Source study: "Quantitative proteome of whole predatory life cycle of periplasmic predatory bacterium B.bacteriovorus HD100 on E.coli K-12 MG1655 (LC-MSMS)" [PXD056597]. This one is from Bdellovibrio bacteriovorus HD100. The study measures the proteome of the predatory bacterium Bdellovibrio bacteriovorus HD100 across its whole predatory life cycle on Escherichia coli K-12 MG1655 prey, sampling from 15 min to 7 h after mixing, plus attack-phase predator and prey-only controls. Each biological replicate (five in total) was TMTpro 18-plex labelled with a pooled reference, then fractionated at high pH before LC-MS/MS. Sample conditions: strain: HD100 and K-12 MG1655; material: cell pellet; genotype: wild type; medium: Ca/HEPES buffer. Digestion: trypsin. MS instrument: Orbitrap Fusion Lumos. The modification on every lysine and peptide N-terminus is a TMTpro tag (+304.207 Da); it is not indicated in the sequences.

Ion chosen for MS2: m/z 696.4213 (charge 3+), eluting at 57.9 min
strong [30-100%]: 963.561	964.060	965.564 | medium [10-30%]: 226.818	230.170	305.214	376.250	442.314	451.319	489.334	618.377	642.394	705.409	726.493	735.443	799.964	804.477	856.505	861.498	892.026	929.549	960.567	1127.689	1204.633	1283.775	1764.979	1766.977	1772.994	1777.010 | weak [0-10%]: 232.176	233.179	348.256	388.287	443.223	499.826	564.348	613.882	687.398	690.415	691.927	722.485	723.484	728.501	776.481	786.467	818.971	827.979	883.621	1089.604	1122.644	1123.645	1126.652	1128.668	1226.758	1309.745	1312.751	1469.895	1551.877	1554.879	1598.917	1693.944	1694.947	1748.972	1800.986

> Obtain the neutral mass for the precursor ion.
The value is 2086.242 Da, the product of (m/z − 1.00728) and 3.

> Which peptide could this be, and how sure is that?
ALESVGVEDKK
Est. probability: 99%

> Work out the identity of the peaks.
305.214 is tag ion, 348.256 is a1, 376.250 is b1, 442.314 is y2^2, 451.319 is y1, 489.334 is b2, 499.826 is y3^2, 564.348 is y4^2, 613.882 is y5^2, 618.377 is b3, 642.394 is y6^2, 687.398 is b4-H2O, 690.415 is parent-H2O^3, 691.927 is y7^2, 705.409 is b4, 735.443 is y8^2, 776.481 is a5, 786.467 is b5-H2O, 799.964 is y9^2, 804.477 is b5, 818.971 is b10^2, 856.505 is y10^2, 861.498 is b6, 883.621 is y2, 960.567 is b7, 1089.604 is b8, 1127.689 is y4, 1204.633 is b9, 1226.758 is y5, 1283.775 is y6, 1598.917 is y9